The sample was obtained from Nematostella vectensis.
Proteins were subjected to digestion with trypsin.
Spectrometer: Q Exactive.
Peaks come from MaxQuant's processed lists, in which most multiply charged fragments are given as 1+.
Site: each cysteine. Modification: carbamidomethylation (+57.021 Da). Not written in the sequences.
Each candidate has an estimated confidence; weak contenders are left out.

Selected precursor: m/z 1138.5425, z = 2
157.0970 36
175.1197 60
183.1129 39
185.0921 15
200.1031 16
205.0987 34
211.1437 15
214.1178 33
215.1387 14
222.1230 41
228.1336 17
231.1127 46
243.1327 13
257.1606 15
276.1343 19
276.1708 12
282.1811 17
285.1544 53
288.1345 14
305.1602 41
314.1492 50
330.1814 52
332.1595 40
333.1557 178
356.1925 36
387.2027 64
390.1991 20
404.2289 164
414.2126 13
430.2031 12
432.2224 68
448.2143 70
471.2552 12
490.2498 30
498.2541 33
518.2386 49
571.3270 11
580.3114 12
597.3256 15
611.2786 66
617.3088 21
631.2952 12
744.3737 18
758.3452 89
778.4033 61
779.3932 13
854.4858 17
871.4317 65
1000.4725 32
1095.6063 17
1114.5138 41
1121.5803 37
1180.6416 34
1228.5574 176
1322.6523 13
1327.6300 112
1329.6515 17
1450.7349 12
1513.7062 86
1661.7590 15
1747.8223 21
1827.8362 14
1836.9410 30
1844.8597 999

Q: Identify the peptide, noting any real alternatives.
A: GAFGVPSFWVNNELFYGTDR
Estimated confidence: confident, 99%
Next best: none close

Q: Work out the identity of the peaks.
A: y1 175.12 | y4 448.21 | y5 611.28 | y6 758.35 | y7 871.43 | y8 1000.47 | y9 1114.51 | y10 1228.56 | y11 1327.63 | y12 1513.71 | y14 1747.82 | y15 1844.86 | b3 276.13 | b4 333.16 | b5 432.22 | y4-H2O 430.20 | y15-NH3 1827.84 | b5-H2O 414.21 | a4 305.16 | a5 404.23 | GV internal 157.10 | PS internal 185.09 | FG internal 205.10 | VN internal 214.12 | EL-CO internal 215.14 | EL internal 243.13 | PSF-H2O internal 314.15 | PSF internal 332.16 | ELF internal 390.20 | PSFW internal 518.24 | PSFWV internal 617.31

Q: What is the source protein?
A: C2H2-type domain-containing protein (NEMVEDRAFT_v1g243590, A7S8K4), residues 313 to 332.

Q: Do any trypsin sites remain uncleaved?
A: No.